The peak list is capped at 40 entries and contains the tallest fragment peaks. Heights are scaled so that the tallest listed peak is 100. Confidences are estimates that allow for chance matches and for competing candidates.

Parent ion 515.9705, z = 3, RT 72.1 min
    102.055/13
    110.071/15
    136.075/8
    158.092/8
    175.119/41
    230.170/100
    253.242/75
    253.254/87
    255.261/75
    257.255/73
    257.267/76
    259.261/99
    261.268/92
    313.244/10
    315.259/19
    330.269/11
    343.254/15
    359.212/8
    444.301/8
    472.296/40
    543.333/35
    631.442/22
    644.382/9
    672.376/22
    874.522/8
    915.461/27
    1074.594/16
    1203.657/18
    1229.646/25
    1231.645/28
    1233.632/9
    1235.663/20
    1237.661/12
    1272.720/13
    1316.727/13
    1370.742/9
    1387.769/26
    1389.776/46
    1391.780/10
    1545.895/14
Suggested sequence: (+229.16)-LEAEQDK(+229.16)VR
Confidence in the match: 99%
PTMs: a TMT 6/10/11-plex tag on the N-terminus and a TMT 6/10/11-plex tag on K7 | Formula: C61[13C]8H118N16[15N]2O21 | Explained intensity: 33% | Bonds covered: 7 of 8 | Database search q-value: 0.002 | Protein: Ribosome-binding protein 1 (MGAL_10B082617, A0A8B6D5B5) | Residues: 44-52 | Measured neutral mass: 1544.890 Da | Residues the ladder does not order: Q5-D6
Explained peaks: y1 = 175.119, y3 = 631.442, y5 = 874.522, y8 = 1203.657, b1 = 343.254, b2 = 472.296, b3 = 543.333, b4 = 672.376, b6 = 915.461, b7 = 1272.720, y1-NH3 = 158.092, a1 = 315.259, a2 = 444.301, a4 = 644.382, parent = 1545.895, Imm-E = 102.055, cleaved tag = 230.170

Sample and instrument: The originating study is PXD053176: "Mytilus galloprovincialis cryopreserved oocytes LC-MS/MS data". Species: Mytilus galloprovincialis. Recorded for this sample: material: oocytes; multiplexed conditions: seawater control, DMSO 1.5 M, ethylene glycol 1.5 M, each cryoprotectant with flash freezing or monitored slow freezing; fraction: 3. Digestion of the proteins employed trypsin. For these measurements the instrument was LTQ Orbitrap Elite.